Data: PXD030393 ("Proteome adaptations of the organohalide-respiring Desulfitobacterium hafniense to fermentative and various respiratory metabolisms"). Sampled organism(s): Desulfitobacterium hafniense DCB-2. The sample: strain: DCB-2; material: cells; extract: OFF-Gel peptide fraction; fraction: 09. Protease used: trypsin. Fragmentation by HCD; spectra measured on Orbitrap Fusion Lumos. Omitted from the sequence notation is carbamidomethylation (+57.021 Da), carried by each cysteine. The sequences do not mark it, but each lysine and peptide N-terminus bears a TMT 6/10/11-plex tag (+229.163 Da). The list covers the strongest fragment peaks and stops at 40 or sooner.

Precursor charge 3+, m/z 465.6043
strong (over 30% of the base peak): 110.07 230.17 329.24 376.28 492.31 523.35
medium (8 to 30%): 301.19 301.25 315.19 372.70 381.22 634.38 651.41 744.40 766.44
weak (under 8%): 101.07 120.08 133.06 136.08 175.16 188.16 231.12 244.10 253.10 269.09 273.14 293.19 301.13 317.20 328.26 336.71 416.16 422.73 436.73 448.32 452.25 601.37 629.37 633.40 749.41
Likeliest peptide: VYHDQFK
Estimated confidence: 99%
Elemental formula: C60[13C]8H101N13[15N]2O16 | Calculated monoisotopic mass: 1393.7760 Da | Share of listed intensity explained: 89% | Cleavages seen: 6 of 6 | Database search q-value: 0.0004 | Protein's organism: Desulfitobacterium hafniense | Neutral mass: 1393.791 Da | Residues whose order the peaks leave open: none
Fragment assignments:
ion	m/z
Imm-Q	101.07
Imm-H	110.07
Imm-F	120.08
Imm-Y	136.08
intact tag	230.17
int. DQ	244.10
int. HD	253.10
int. YH-28	273.14
int. YH	301.13
a1	301.25
b3^2	315.19
b1	329.24
b4^2	372.70
y1	376.28
int. YHD	416.16
b5^2	436.73
y5^2	452.25
b2	492.31
y2	523.35
a3	601.37
b3	629.37
y3-18	633.40
y3-17	634.38
y3	651.41
b4	744.40
y4-17	749.41
y4	766.44